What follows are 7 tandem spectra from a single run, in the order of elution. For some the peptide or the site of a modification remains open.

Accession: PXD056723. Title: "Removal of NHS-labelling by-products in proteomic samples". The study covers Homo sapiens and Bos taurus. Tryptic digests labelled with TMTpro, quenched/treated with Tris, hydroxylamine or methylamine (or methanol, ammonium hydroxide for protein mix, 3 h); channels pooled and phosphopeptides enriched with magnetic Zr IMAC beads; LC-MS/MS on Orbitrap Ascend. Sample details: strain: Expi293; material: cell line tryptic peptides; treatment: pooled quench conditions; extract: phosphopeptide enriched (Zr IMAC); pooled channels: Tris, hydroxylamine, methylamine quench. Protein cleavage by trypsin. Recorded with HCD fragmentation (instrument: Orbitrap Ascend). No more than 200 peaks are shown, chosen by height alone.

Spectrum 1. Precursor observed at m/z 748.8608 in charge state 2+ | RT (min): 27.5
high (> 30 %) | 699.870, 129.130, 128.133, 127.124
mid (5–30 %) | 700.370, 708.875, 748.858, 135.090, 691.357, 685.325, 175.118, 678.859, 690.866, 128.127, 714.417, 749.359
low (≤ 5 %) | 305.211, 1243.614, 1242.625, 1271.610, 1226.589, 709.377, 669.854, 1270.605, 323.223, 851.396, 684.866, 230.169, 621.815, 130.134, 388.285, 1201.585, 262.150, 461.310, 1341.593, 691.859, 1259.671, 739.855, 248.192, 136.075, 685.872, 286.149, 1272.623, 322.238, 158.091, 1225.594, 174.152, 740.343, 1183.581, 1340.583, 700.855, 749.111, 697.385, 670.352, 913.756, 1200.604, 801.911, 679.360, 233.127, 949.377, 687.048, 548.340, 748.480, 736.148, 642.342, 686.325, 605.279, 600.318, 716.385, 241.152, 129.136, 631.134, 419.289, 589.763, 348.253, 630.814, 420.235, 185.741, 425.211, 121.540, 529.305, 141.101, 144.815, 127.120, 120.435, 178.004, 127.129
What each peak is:
m/z 175.118: y1+
m/z 262.150: y2+
m/z 425.211: y3+
m/z 685.325: y5+
m/z 949.377: y7+
m/z 461.310: b1+
m/z 548.340: b2+
m/z 158.091: y1-NH3+
m/z 851.396: y7-H3PO4+
m/z 714.417: b4-H3PO4+
m/z 699.870: precursor-H3PO4++
m/z 739.855: precursor-H2O++
m/z 740.343: precursor-NH3++
m/z 748.858: precursor++
m/z 136.075: imm. Y
m/z 305.211: cleaved tag
m/z 127.120: tag reporter
m/z 127.124: tag reporter
m/z 127.129: tag reporter
m/z 128.127: tag reporter
m/z 128.133: tag reporter
m/z 129.130: tag reporter
m/z 129.136: tag reporter
m/z 130.134: tag reporter
m/z 686.325: y5+ 13C
m/z 700.370: precursor-H3PO4++ 13C
m/z 749.359: precursor++ 13C
Best hit: [+304.2071]-RSPS[+79.9663]PYYSR
Confidence: confident

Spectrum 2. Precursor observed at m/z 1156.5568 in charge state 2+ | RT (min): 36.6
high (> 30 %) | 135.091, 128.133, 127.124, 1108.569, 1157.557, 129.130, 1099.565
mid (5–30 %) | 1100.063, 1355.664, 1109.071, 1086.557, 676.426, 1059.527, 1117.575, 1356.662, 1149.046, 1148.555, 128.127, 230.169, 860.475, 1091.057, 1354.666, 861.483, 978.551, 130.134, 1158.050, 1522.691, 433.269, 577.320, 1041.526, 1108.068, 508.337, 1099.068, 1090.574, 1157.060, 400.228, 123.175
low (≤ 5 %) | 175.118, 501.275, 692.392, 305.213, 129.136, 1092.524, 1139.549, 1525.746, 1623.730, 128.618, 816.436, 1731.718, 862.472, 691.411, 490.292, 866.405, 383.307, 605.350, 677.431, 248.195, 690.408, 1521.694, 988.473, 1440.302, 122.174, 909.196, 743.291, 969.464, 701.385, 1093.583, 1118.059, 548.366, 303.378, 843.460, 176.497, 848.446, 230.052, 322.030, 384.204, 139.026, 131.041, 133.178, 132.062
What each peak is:
m/z 175.118: y1+
m/z 400.228: y3+
m/z 501.275: y4+
m/z 1354.666: y12+
m/z 433.269: b1+
m/z 490.292: b2+
m/z 577.320: b3+
m/z 690.408: b4+
m/z 860.475: b6-H3PO4+
m/z 305.213: cleaved tag
m/z 127.124: tag reporter
m/z 128.127: tag reporter
m/z 128.133: tag reporter
m/z 129.130: tag reporter
m/z 129.136: tag reporter
m/z 130.134: tag reporter
m/z 861.483: b6-H3PO4+ 13C
Best hit: [+304.2071]-QGSITS[+79.9663]PQANEQSVTPQR
Confidence: likely
Competing matches: [+304.2071]-QGSIT[+79.9663]SPQANEQSVTPQR (unlikely)
The fragments leave the site open.

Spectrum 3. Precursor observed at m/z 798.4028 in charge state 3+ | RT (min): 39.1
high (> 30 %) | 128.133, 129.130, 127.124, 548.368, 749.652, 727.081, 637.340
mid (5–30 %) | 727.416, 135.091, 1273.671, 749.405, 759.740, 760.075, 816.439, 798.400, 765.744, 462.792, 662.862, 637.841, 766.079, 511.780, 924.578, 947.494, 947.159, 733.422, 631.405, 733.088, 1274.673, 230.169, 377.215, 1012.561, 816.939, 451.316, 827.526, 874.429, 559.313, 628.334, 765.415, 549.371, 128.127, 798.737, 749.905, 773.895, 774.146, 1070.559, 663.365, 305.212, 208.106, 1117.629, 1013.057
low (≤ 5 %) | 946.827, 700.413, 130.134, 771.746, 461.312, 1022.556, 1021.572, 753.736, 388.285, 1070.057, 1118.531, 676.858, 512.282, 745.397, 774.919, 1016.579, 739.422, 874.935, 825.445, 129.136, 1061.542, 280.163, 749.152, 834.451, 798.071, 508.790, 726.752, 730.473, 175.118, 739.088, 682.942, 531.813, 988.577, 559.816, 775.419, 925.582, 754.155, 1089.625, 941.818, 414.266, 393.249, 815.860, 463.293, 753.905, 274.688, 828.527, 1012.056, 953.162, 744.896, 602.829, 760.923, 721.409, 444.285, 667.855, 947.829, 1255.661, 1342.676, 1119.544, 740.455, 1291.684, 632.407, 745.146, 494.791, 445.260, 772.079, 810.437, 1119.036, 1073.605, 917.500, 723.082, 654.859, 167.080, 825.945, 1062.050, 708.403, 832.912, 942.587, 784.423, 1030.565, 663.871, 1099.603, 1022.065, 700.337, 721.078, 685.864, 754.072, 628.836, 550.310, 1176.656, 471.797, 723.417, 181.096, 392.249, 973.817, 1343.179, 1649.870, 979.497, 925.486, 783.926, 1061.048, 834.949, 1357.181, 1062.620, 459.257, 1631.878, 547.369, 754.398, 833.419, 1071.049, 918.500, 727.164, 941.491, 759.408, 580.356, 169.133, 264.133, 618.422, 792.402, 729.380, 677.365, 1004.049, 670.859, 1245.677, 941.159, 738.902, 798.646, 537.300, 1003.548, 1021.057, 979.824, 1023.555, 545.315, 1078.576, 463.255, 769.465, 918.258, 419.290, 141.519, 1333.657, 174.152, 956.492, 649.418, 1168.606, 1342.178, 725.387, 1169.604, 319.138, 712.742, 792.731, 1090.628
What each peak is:
m/z 451.316: y1+
m/z 548.368: y2+
m/z 274.688: y2++
m/z 729.380: y3+
m/z 463.255: y5++
m/z 1022.556: y6+
m/z 511.780: y6++
m/z 461.312: b1+
m/z 917.500: b6+
m/z 459.257: b6++
m/z 1016.579: b7+
m/z 508.790: b7++
m/z 1117.629: b8+
m/z 559.313: b8++
m/z 602.829: b9++
m/z 832.912: b13++
m/z 631.405: y3-H3PO4+
m/z 730.473: y4-H3PO4+
m/z 810.437: y4-H2O+
m/z 827.526: y5-H3PO4+
m/z 414.266: y5-H3PO4++
m/z 924.578: y6-H3PO4+
m/z 462.792: y6-H3PO4++
m/z 1099.603: b8-H2O+
m/z 550.310: b8-H2O++
m/z 1273.671: b10-H3PO4+
m/z 637.340: b10-H3PO4++
m/z 685.864: b11-H3PO4++
m/z 783.926: b13-H3PO4++
m/z 874.429: b14-H3PO4++
m/z 988.577: a7+
m/z 1089.625: a8+
m/z 765.744: precursor-H3PO4+++
m/z 792.402: precursor-H2O+++
m/z 798.400: precursor+++
m/z 305.212: cleaved tag
m/z 127.124: tag reporter
m/z 128.127: tag reporter
m/z 128.133: tag reporter
m/z 129.130: tag reporter
m/z 129.136: tag reporter
m/z 130.134: tag reporter
m/z 463.293: y6-H3PO4++ 13C
m/z 512.282: y6++ 13C
m/z 549.371: y2+ 13C
m/z 559.816: b8++ 13C
m/z 632.407: y3-H3PO4+ 13C
m/z 637.841: b10-H3PO4++ 13C
m/z 766.079: precursor-H3PO4+++ 13C
m/z 784.423: b13-H3PO4++ 13C
m/z 792.731: precursor-H2O+++ 13C
m/z 798.737: precursor+++ 13C
m/z 828.527: y5-H3PO4+ 13C
m/z 833.419: b13++ 13C
m/z 874.935: b14-H3PO4++ 13C
m/z 918.500: b6+ 13C
m/z 925.582: y6-H3PO4+ 13C
m/z 1023.555: y6+ 13C
m/z 1090.628: a8+ 13C
m/z 1274.673: b10-H3PO4+ 13C
Best hit: [+304.2071]-RPGNSTVTSS[+79.9663]PPVT[+79.9663]PK[+304.2071]
Confidence: confident

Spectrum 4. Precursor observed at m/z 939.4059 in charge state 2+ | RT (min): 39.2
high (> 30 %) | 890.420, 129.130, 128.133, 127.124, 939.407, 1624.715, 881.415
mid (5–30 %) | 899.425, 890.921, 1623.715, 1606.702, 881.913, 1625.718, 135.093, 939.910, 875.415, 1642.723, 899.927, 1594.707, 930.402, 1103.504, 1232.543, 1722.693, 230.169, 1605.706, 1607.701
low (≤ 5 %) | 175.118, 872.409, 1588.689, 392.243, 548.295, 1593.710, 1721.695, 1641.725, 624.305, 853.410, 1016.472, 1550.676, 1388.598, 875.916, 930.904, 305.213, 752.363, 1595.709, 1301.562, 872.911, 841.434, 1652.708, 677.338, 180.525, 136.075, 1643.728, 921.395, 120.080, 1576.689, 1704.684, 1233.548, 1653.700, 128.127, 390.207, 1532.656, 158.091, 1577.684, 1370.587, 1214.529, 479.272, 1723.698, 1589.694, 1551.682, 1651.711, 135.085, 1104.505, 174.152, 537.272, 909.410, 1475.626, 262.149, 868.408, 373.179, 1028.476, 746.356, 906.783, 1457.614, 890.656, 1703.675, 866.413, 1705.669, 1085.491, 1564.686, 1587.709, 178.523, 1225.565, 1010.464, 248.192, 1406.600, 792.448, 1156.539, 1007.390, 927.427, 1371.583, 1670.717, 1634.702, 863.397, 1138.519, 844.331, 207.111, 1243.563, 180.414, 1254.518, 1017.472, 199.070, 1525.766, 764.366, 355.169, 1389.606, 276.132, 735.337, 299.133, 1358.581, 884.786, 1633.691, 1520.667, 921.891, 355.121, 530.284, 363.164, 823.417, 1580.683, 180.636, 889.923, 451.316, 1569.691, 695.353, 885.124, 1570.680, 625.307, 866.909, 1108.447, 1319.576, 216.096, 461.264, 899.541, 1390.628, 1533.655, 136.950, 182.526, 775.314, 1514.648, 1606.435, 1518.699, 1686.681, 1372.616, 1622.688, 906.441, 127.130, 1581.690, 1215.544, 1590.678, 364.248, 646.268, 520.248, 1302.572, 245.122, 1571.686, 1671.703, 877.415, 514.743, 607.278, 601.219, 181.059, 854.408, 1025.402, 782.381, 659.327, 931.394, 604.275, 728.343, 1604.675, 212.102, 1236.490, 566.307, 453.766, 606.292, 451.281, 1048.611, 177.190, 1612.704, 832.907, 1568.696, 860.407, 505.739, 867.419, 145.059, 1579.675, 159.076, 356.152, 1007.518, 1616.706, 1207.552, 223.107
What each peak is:
m/z 175.118: y1+
m/z 262.149: y2+
m/z 390.207: y3+
m/z 537.272: y4+
m/z 624.305: y5+
m/z 752.363: y6+
m/z 853.410: y7+
m/z 1016.472: y8+
m/z 1103.504: y9+
m/z 1232.543: y10+
m/z 392.243: b1+
m/z 479.272: b2+
m/z 646.268: b3+
m/z 775.314: b4+
m/z 1025.402: b6+
m/z 1254.518: b8+
m/z 158.091: y1-NH3+
m/z 245.122: y2-NH3+
m/z 373.179: y3-NH3+
m/z 520.248: y4-NH3+
m/z 606.292: y5-H2O+
m/z 607.278: y5-NH3+
m/z 735.337: y6-NH3+
m/z 1085.491: y9-H2O+
m/z 1214.529: y10-H2O+
m/z 1301.562: y11-H3PO4+
m/z 1388.598: y12-H3PO4+
m/z 461.264: b2-H2O+
m/z 548.295: b3-H3PO4+
m/z 677.338: b4-H3PO4+
m/z 764.366: b5-H3PO4+
m/z 844.331: b5-H2O+
m/z 927.427: b6-H3PO4+
m/z 1007.390: b6-H2O+
m/z 1028.476: b7-H3PO4+
m/z 1108.447: b7-H2O+
m/z 1156.539: b8-H3PO4+
m/z 1236.490: b8-H2O+
m/z 1243.563: b9-H3PO4+
m/z 1390.628: b10-H3PO4+
m/z 1518.699: b11-H3PO4+
m/z 1686.681: b12-NH3+
m/z 364.248: a1+
m/z 451.281: a2+
m/z 890.420: precursor-H3PO4++
m/z 930.402: precursor-H2O++
m/z 939.407: precursor++
m/z 216.096: QS internal
m/z 276.132: FQ internal
m/z 363.164: QSF internal
m/z 120.080: imm. F
m/z 136.075: imm. Y
m/z 305.213: cleaved tag
m/z 127.124: tag reporter
m/z 127.130: tag reporter
m/z 128.127: tag reporter
m/z 128.133: tag reporter
m/z 129.130: tag reporter
m/z 625.307: y5+ 13C
m/z 854.408: y7+ 13C
m/z 890.921: precursor-H3PO4++ 13C
m/z 930.904: precursor-H2O++ 13C
m/z 939.910: precursor++ 13C
m/z 1017.472: y8+ 13C
m/z 1104.505: y9+ 13C
m/z 1233.548: y10+ 13C
m/z 1302.572: y11-H3PO4+ 13C
m/z 1389.606: y12-H3PO4+ 13C
Best hit: [+304.2071]-SSS[+79.9663]ESYTQSFQSR
Confidence: confident

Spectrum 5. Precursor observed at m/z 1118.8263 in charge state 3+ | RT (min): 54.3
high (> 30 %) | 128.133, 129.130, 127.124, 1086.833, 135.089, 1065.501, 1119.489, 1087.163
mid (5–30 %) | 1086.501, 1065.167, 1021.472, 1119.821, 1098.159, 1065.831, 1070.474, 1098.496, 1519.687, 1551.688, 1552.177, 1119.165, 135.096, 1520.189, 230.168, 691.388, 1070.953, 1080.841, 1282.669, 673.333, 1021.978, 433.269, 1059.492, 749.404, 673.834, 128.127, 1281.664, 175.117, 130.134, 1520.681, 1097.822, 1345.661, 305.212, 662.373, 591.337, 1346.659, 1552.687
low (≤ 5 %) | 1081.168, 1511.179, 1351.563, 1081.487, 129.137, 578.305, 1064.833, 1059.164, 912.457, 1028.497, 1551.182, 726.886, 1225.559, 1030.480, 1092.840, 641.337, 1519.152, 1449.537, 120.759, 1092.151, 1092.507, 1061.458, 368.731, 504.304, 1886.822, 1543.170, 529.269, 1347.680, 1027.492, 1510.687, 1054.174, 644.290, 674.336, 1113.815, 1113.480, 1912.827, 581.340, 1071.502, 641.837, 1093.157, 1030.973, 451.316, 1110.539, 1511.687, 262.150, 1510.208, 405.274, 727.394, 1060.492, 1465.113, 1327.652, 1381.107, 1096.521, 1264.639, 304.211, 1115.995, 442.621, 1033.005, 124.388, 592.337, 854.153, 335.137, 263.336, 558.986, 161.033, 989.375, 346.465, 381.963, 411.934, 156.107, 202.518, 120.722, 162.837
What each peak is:
m/z 175.117: y1+
m/z 304.211: y2++
m/z 368.731: y3++
m/z 1345.661: y8+
m/z 673.333: y8++
m/z 433.269: b1+
m/z 504.304: b2+
m/z 591.337: b3+
m/z 662.373: b4+
m/z 749.404: b5+
m/z 912.457: b6+
m/z 1027.492: b7+
m/z 1281.664: y8-CH4SO+
m/z 1327.652: y8-H2O+
m/z 641.337: y8-CH4SO++
m/z 1096.521: b8-H3PO4+
m/z 1225.559: b9-H3PO4+
m/z 405.274: a1+
m/z 305.212: cleaved tag
m/z 127.124: tag reporter
m/z 128.127: tag reporter
m/z 128.133: tag reporter
m/z 129.130: tag reporter
m/z 129.137: tag reporter
m/z 130.134: tag reporter
m/z 592.337: b3+ 13C
m/z 641.837: y8-CH4SO++ 13C
m/z 673.834: y8++ 13C
m/z 674.336: y8++ 13C2
m/z 1282.669: y8-CH4SO+ 13C
m/z 1346.659: y8+ 13C
Best hit: [+304.2071]-QASASYDS[+79.9663]EEEEEGLPM[+15.9949]SYDEK[+304.2071]R
Confidence: probable

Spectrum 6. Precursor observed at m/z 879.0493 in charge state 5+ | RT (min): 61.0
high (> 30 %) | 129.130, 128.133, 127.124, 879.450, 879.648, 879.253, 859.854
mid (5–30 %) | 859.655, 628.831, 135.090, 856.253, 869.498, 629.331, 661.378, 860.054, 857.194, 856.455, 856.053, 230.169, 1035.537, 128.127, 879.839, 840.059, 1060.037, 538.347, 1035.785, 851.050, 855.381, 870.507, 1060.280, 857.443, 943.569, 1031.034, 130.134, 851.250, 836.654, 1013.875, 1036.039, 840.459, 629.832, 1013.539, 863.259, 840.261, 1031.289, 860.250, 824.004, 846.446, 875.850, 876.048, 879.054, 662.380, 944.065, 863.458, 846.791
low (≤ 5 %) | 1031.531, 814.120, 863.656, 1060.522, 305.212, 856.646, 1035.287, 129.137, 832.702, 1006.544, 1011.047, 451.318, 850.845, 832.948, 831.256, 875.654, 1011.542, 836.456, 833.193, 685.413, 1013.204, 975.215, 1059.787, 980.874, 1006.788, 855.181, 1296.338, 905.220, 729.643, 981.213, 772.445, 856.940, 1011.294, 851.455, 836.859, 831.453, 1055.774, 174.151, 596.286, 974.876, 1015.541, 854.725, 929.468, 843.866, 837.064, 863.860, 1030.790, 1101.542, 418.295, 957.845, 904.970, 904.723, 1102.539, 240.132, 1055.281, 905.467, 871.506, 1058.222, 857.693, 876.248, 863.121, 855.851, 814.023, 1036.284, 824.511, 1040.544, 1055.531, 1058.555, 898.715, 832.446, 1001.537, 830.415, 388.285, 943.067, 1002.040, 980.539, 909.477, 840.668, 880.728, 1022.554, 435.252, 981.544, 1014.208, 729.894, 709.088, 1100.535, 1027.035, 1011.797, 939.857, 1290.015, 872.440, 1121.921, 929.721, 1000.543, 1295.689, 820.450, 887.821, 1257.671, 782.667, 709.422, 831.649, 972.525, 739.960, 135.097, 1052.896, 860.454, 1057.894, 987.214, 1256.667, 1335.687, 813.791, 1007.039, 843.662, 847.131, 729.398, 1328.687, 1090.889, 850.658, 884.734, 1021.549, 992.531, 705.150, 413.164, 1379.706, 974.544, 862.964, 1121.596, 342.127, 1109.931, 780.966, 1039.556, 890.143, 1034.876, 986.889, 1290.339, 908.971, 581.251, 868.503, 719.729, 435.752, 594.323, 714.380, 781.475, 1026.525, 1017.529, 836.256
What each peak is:
m/z 451.318: y1+
m/z 538.347: y2+
m/z 685.413: y3+
m/z 772.445: y4+
m/z 869.498: y5+
m/z 435.252: y5++
m/z 1013.204: y19+++
m/z 418.295: b1+
m/z 661.378: b3+
m/z 594.323: b7++
m/z 1039.556: y7-H3PO4+
m/z 1379.706: y10-H3PO4+
m/z 1256.667: b8-H3PO4+
m/z 628.831: b8-H3PO4++
m/z 879.054: precursor^5
m/z 305.212: cleaved tag
m/z 127.124: tag reporter
m/z 128.127: tag reporter
m/z 128.133: tag reporter
m/z 129.130: tag reporter
m/z 129.137: tag reporter
m/z 130.134: tag reporter
m/z 435.752: y5++ 13C
m/z 629.331: b8-H3PO4++ 13C
m/z 629.832: b8-H3PO4++ 13C2
m/z 662.380: b3+ 13C
m/z 870.507: y5+ 13C
m/z 871.506: y5+ 13C2
m/z 1013.539: y19+++ 13C
m/z 1013.875: y19+++ 13C2
m/z 1014.208: y19+++ 13C3
m/z 1257.671: b8-H3PO4+ 13C
Best hit: [+304.2071]-LQDQRQNS[+79.9663]PAGNK[+304.2071]ENIK[+304.2071]PNETS[+79.9663]PSFSK[+304.2071]
Confidence: likely
Competing matches: [+304.2071]-LQDQRQNS[+79.9663]PAGNK[+304.2071]ENIK[+304.2071]PNET[+79.9663]SPSFSK[+304.2071] (unlikely)
The fragments leave the site open.

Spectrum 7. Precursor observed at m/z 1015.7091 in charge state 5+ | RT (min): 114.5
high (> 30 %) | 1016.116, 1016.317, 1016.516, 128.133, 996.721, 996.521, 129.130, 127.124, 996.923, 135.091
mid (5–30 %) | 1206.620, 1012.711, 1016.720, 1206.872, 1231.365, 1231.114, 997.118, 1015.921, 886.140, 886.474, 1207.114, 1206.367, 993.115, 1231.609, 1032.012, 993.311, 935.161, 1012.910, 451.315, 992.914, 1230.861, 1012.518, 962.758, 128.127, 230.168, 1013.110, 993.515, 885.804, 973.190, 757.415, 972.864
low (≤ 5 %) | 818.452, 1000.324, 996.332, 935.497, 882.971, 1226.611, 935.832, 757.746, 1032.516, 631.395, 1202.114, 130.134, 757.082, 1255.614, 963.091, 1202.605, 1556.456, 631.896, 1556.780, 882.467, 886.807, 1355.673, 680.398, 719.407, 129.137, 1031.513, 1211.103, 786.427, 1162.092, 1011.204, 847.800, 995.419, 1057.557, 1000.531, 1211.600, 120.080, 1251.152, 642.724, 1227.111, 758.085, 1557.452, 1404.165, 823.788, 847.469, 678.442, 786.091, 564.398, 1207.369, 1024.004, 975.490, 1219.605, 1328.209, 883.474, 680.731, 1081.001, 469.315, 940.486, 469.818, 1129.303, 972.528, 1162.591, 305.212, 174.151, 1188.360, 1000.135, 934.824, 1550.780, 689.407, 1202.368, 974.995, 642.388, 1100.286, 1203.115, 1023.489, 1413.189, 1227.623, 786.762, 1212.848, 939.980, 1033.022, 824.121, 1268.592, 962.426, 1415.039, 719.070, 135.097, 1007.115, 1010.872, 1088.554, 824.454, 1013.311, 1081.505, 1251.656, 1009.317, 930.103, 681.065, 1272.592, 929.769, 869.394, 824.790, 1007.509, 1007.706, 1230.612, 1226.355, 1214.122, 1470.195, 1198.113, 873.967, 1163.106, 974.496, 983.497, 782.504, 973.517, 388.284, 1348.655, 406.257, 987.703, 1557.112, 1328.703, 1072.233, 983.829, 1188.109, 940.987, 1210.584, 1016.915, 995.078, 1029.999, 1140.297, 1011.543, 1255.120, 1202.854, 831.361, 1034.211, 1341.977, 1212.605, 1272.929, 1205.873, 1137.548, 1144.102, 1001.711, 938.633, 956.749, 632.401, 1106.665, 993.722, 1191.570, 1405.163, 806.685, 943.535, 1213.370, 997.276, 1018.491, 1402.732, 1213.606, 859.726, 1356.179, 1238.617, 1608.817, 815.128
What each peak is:
m/z 451.315: y1+
m/z 564.398: y2+
m/z 678.442: y3+
m/z 631.395: y8++
m/z 882.467: y12++
m/z 939.980: y13++
m/z 1023.489: y14++
m/z 1210.584: y17++
m/z 869.394: y19+++
m/z 406.257: b1+
m/z 469.315: b3++
m/z 680.398: b10+++
m/z 757.082: b12+++
m/z 786.091: b13+++
m/z 823.788: b14+++
m/z 847.469: b15+++
m/z 1328.209: b16++
m/z 885.804: b16+++
m/z 934.824: b17+++
m/z 972.528: b18+++
m/z 873.967: y12-NH3++
m/z 974.496: y14-H3PO4++
m/z 1031.513: y15-H3PO4++
m/z 120.080: imm. F
m/z 305.212: cleaved tag
m/z 127.124: tag reporter
m/z 128.127: tag reporter
m/z 128.133: tag reporter
m/z 129.130: tag reporter
m/z 129.137: tag reporter
m/z 130.134: tag reporter
m/z 469.818: b3++ 13C
m/z 631.896: y8++ 13C
m/z 632.401: y8++ 13C2
m/z 680.731: b10+++ 13C
m/z 681.065: b10+++ 13C2
m/z 757.415: b12+++ 13C
m/z 757.746: b12+++ 13C2
m/z 758.085: b12+++ 13C3
m/z 786.427: b13+++ 13C
m/z 786.762: b13+++ 13C2
m/z 824.121: b14+++ 13C
m/z 824.454: b14+++ 13C2
m/z 824.790: b14+++ 13C3
m/z 847.800: b15+++ 13C
m/z 882.971: y12++ 13C
m/z 883.474: y12++ 13C2
m/z 886.140: b16+++ 13C
m/z 886.474: b16+++ 13C2
m/z 886.807: b16+++ 13C3
m/z 935.161: b17+++ 13C
m/z 935.497: b17+++ 13C2
m/z 935.832: b17+++ 13C3
m/z 940.486: y13++ 13C
m/z 940.987: y13++ 13C2
m/z 972.864: b18+++ 13C
m/z 974.995: y14-H3PO4++ 13C
m/z 975.490: y14-H3PO4++ 13C2
m/z 1032.012: y15-H3PO4++ 13C
m/z 1032.516: y15-H3PO4++ 13C2
m/z 1033.022: y15-H3PO4++ 13C3
m/z 1328.703: b16++ 13C
Best hit: [+304.2071]-TVK[+304.2071]PVENK[+304.2071]DDDDSIADFLNS[+79.9663]DEEEDRVSLQNLK[+304.2071]
Confidence: probable